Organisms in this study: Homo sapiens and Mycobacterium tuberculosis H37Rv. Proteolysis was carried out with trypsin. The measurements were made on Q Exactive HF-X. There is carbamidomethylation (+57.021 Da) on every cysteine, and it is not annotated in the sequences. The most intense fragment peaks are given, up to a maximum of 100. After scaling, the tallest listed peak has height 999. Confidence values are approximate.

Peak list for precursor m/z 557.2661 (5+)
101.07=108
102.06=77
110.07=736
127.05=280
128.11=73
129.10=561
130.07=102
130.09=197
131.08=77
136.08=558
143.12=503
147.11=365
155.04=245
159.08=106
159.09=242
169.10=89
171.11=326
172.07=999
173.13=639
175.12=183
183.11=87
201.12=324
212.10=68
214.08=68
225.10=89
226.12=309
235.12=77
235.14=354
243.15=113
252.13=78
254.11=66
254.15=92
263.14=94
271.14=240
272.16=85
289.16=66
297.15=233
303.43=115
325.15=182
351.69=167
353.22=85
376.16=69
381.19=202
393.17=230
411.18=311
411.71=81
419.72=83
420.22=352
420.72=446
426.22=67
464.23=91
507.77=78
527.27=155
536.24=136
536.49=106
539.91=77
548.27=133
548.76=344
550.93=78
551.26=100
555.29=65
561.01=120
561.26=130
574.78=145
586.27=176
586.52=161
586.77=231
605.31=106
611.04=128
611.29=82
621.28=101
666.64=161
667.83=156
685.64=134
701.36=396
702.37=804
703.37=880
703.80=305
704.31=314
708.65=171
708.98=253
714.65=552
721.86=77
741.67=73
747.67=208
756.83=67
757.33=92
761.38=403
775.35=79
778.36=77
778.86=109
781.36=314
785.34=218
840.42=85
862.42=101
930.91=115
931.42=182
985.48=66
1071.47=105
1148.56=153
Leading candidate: GNVAVTVSGHTCQHWSAQTPHTHNR 0.99
Modified residues: only the fixed ones; Chemical formula: C116H176N42O37S; Monoisotopic mass: 2781.2902 Da; Explained intensity: 34%; Backbone bonds with an ion: 16 of 24; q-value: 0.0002; Precursor neutral mass: 2781.294 Da
Explained peaks: 175.12 y1, 289.16 y2, 426.22 y3, 527.27 y4, 761.38 y6, 381.19 y6^2+, 862.42 y7, 1148.56 y10, 574.78 y10^2+, 667.83 y11^2+, 930.91 y15^2+, 666.64 y16^3+, 685.64 y17^3+, 1071.47 y18^2+, 714.65 y18^3+, 747.67 y19^3+, 781.36 y20^3+, 172.07 b2, 271.14 b3, 155.04 b2-NH3, 254.11 b3-NH3, 325.15 b4-NH3, 243.15 a3, 254.15 internal AVT-H2O, 272.16 internal AVT, 393.17 internal HWS-H2O, 411.18 internal HWS, 101.07 imm(Q), 110.07 imm(H), 159.09 imm(W), 931.42 y15^2+ isotope